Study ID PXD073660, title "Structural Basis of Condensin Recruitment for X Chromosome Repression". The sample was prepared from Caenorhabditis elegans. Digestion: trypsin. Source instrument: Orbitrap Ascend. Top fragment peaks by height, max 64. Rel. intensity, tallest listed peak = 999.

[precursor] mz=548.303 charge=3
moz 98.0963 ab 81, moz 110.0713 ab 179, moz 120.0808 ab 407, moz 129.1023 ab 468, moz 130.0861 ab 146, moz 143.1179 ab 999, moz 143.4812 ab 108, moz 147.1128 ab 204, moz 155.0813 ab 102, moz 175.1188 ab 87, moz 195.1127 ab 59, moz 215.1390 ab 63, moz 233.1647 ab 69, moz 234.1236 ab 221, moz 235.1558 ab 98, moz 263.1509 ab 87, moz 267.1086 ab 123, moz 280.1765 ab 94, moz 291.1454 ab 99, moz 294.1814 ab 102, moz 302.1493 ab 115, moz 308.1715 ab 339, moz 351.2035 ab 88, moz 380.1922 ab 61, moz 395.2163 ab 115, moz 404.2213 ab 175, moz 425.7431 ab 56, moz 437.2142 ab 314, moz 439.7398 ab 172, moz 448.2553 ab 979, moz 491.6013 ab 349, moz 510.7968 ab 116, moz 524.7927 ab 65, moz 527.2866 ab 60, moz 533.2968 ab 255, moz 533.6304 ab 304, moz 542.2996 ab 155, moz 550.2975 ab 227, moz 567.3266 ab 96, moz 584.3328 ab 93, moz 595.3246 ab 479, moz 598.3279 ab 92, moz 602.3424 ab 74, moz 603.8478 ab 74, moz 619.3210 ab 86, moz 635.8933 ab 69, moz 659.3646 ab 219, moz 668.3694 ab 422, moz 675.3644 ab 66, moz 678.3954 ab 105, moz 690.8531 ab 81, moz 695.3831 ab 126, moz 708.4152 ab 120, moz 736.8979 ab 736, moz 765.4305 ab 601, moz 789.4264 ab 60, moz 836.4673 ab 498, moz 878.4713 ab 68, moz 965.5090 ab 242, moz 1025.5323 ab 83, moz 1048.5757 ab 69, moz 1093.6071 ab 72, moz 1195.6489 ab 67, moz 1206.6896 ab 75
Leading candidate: (+57.02)-LHELKEAGLFPGFK - 0.75; alternatively LH(+57.02)ELKEAGLFPGFK - 0.10
Positional isomers that this scan does not fully resolve.
Species: Caenorhabditis elegans
Observed mass: 1641.887 Da
Ions assigned for the leading candidate: 110.0713: immonium H, 120.0808: immonium F, 129.1023: y1-H2O, 130.0861: y1-NH3, 143.1179: a1, 147.1128: y1, 155.0813: internal-PG, 267.1086: internal-HE, 280.1765: a2, 294.1814: y2, 302.1493: internal-FPG, 308.1715: b2, 351.2035: y3, 380.1922: internal-HEL, 395.2163: b6-H2O++, 404.2213: b6++, 437.2142: b3, 439.7398: b7++, 448.2553: y4, 491.6013: y13+++, 524.7927: b9++, 542.2996: parent-H2O+++, 550.2975: b4, 595.3246: y5, 598.3279: b10++, 603.8478: y11++, 659.3646: y12-H2O++, 668.3694: y12++, 675.3644: b12++, 678.3954: b5, 708.4152: y6, 736.8979: y13++, 765.4305: y7, 789.4264: b6-H2O, 836.4673: y8, 878.4713: b7, 965.5090: y9, 1048.5757: b9, 1093.6071: y10, 1195.6489: b10, 1206.6896: y11